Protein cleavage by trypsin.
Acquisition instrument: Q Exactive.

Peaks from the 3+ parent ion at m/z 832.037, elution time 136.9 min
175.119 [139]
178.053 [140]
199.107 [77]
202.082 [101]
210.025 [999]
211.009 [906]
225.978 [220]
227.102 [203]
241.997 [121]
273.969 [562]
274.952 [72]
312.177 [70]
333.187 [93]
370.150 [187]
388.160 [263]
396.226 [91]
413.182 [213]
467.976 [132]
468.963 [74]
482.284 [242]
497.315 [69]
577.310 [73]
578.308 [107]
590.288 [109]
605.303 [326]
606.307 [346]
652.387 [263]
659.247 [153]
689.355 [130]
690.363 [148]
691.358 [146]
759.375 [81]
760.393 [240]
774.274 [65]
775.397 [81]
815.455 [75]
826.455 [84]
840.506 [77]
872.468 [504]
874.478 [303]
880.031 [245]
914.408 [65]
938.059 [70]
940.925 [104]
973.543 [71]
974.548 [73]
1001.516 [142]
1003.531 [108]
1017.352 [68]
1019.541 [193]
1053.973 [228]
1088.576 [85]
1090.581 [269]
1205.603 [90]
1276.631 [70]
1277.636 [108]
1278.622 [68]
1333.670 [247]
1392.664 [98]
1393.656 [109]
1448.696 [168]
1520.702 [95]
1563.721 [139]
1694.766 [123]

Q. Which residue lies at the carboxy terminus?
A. Arginine, written R.

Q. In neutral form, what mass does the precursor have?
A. 2493.089 Da, calculated as (m/z − 1.00728) × 3.

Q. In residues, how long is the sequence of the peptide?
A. The peptide has 22 residues.

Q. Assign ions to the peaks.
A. [(175.12, "y1"), (312.18, "y2"), (482.28, "y4"), (652.39, "y6"), (815.46, "y7"), (872.47, "y8"), (1019.54, "y9"), (1090.58, "y10"), (1205.60, "y11"), (1276.63, "y12"), (1333.67, "y13"), (1448.70, "y14"), (1563.72, "y15"), (1694.77, "y16"), (940.93, "y17++"), (1053.97, "y19++"), (202.08, "b2"), (388.16, "b3"), (370.15, "b3-H2O"), (413.18, "WPE internal"), (659.25, "PEWMD internal"), (774.27, "PEWMDN(+0.98) internal"), (1277.64, "y12 isotope")]

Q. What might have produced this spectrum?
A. NSWPEWMDN(+0.98)GADAFGYGIGLHR
Conf.: 0.98
Competing matches: n/a

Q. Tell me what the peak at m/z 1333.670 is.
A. The peak at m/z 1333.670 comes from y13, that is, the last 13 residues (GADAFGYGIGLHR), charge 1+.

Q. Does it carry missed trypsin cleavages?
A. The peptide contains none.